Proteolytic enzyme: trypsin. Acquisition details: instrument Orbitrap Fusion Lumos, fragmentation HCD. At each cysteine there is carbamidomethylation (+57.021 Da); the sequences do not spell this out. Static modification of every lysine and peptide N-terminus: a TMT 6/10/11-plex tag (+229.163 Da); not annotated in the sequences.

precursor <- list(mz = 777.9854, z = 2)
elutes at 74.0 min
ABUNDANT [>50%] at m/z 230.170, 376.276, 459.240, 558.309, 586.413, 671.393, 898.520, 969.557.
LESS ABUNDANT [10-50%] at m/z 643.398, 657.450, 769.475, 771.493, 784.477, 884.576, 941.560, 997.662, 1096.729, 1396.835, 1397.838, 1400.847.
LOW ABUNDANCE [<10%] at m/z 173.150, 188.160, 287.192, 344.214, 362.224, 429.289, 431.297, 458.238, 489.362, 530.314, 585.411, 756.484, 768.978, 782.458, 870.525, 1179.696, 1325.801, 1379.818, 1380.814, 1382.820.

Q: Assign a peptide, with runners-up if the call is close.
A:
1. GGDVLLNAPLK (99%)

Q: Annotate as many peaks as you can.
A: 586.413 is y3; 459.240 is b3; 230.170 is tag ion; 671.393 is b5; 898.520 is b7; 376.276 is y1; 969.557 is b8; 558.309 is b4; 784.477 is b6; 657.450 is y4; 771.493 is y5; 884.576 is y6; 769.475 is precursor-NH3^2+; 997.662 is y7; 643.398 is a5; 1096.729 is y8; 941.560 is a8; 530.314 is a4; 287.192 is b1; 870.525 is a7; 756.484 is a6; 1179.696 is b10; 768.978 is precursor-H2O^2+; 344.214 is b2; 489.362 is y2

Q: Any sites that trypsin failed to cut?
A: Zero missed sites.